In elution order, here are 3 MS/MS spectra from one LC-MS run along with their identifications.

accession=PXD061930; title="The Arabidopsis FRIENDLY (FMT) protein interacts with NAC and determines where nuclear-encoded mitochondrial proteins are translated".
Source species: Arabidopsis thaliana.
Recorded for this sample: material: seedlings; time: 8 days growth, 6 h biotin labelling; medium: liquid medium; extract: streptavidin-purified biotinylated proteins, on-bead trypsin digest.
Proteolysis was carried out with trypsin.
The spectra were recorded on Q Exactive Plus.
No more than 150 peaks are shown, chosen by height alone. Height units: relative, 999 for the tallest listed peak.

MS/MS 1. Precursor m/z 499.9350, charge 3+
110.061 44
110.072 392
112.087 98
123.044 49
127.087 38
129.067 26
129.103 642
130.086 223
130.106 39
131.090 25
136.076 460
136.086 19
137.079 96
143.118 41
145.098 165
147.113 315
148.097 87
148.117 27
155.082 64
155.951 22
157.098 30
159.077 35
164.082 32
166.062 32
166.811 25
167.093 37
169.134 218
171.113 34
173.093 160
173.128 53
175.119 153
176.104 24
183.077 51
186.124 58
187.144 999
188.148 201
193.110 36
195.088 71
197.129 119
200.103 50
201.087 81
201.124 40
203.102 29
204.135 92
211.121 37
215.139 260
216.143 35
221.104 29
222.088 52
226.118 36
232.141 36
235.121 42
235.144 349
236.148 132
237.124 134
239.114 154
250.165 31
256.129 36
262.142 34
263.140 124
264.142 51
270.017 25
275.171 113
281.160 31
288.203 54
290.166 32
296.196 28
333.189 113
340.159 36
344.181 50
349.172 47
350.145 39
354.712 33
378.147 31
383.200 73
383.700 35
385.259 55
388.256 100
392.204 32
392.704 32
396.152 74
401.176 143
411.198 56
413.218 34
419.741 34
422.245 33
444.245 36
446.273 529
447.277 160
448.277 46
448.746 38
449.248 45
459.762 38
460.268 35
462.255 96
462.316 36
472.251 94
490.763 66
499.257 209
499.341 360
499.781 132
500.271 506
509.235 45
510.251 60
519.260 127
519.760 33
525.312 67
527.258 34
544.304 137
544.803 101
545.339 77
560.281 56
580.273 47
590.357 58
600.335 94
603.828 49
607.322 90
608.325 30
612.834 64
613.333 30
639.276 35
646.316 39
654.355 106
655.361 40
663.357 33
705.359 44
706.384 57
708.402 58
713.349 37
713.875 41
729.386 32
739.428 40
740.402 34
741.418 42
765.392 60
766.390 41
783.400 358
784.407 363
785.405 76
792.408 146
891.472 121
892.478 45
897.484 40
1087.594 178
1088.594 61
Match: ATTHPVVSDKLSDK
How sure: near certain
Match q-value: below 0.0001 | Order taken from the database: P5-V6, S8-D9
Annotated peaks:
ion	m/z
imm(H)	110.072
y1-H2O	129.103
y1-NH3	130.086
y1-H2O 13C	130.106
y1-NH3 13C	131.090
a2	145.098
y1	147.113
y1 13C	148.117
b2-H2O	155.082
b2	173.093
b3-H2O	256.129
y2	262.142
internal-PVV	296.196
internal-TTH	340.159
y6-H2O(2+)	344.181
y3	349.172
b4	411.198
y4-H2O	444.245
y4	462.255
y10(2+)	544.304
y10(2+) 13C	544.803
y5	590.357
y11-H2O(2+)	603.828
b6	607.322
b6 13C	608.325
y11(2+)	612.834
y11(2+) 13C	613.333
y12-H2O(2+)	654.355
y12(2+)	663.357
y13-NH3(2+)	705.359
b7	706.384
y13(2+)	713.875
y7	792.408
y8	891.472
y8 13C	892.478
y10	1087.594
y10 13C	1088.594
Probable second peptide in the scan: TLEEHLAGK [z=2] - y2 204.135, b2 215.139, y3 275.171, y4 388.256, y5 525.312, y7 783.400

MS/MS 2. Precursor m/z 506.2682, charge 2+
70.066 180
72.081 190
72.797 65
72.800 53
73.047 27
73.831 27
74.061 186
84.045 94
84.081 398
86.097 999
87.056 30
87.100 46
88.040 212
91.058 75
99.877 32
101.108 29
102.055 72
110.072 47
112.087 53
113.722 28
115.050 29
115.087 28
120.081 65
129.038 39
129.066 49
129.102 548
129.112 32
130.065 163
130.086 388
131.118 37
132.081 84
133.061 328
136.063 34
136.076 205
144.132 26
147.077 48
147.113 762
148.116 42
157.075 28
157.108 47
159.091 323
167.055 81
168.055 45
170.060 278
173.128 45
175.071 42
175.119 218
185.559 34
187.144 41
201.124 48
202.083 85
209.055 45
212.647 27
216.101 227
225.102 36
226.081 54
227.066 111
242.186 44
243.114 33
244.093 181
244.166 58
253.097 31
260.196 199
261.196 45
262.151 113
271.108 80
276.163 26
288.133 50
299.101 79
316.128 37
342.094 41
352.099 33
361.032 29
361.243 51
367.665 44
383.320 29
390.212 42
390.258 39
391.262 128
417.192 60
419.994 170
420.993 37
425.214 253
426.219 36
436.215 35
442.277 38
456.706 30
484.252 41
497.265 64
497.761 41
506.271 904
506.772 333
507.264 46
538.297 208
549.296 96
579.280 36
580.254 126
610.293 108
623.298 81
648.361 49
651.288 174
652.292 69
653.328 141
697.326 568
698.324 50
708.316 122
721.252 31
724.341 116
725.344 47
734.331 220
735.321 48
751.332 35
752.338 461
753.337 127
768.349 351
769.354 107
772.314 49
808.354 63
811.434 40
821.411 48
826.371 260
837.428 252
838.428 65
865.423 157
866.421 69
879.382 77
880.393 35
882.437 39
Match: RMEYATLK
How sure: near certain
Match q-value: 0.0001 | Order taken from the database: R1-E3
Annotated peaks:
ion	m/z
imm(T)	74.061
imm(E-H2O)	84.045
imm(K-NH3)	84.081
imm(L/I)	86.097
imm(L/I) 13C	87.100
imm(K)	101.108
imm(E)	102.055
imm(R-NH3)	112.087
y1-H2O	129.102
a1	129.112
y1-NH3	130.086
imm(Y)	136.076
y1	147.113
y1 13C	148.116
y2-H2O	242.186
y2	260.196
y3	361.243
b6-H2O(2+)	367.665
b3	417.192
precursor-H2O(2+)	497.265
precursor(2+)	506.271
precursor(2+) 13C	506.772
b4	580.254
a5	623.298
b5	651.288
b5 13C	652.292
a6	724.341
a6 13C	725.344
b6-H2O	734.331
b6	752.338
b6 13C	753.337
a7	837.428
a7 13C	838.428
b7	865.423
b7 13C	866.421

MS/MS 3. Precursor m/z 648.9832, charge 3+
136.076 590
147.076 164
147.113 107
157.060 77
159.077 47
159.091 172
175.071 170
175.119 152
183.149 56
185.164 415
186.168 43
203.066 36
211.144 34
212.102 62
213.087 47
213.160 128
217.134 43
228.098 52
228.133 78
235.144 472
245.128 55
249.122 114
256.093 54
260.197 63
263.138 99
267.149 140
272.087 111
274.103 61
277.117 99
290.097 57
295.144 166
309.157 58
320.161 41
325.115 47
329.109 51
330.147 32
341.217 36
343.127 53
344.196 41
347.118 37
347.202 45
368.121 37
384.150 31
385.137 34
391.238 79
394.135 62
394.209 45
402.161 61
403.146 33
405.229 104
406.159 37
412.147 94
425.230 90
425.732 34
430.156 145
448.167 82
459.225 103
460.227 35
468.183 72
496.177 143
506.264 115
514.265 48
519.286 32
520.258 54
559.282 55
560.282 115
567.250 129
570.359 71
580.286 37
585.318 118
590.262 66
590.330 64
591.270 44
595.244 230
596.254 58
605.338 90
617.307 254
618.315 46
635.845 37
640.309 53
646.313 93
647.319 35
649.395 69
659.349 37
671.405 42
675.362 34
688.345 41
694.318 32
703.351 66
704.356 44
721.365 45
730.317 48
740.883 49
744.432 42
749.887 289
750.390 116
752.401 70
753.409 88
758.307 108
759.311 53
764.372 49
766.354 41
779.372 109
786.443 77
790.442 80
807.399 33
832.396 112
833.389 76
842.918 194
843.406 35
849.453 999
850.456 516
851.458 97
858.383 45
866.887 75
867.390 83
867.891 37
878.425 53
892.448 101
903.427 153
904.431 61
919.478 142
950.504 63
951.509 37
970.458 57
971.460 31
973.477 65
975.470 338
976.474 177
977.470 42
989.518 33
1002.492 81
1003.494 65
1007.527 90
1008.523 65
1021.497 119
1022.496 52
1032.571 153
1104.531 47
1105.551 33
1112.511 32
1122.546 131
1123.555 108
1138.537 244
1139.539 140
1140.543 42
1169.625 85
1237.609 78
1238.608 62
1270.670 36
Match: LVGADDHVYPNFPDVMR
How sure: near certain
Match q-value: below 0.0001 | Order taken from the database: L1-V2, G3-A4, D5-H7, V15-M16
Annotated peaks:
ion	m/z
imm(Y)	136.076
y1	175.119
a2	185.164
a2 13C	186.168
b2	213.160
internal-VGA	228.133
y5(2+)	309.157
b4	341.217
internal-DDH	368.121
y3	405.229
internal-FPDV	459.225
internal-FPDV 13C	460.227
y4	520.258
y5	617.307
y5 13C	618.315
y6	764.372
b8	807.399
y15-NH3(2+)	858.383
y15(2+)	866.887
y15(2+) 13C	867.390
y15(2+) 13C2	867.891
y7	878.425
b9	970.458
b9 13C	971.460
y8	975.470
y8 13C	976.474
y8 13C2	977.470
y9	1138.537
y9 13C	1139.539
y9 13C2	1140.543
y10	1237.609
y10 13C	1238.608
Probable second peptide in the scan: SSDGTPFVDMLK [z=2] - y1 147.113, b2 175.071, y2 260.197, b3 290.097, b4 347.118, y3 391.238, b5 448.167, y4 506.264, y6 752.401, y7 849.453, y8 950.504, y9 1007.527, y10 1122.546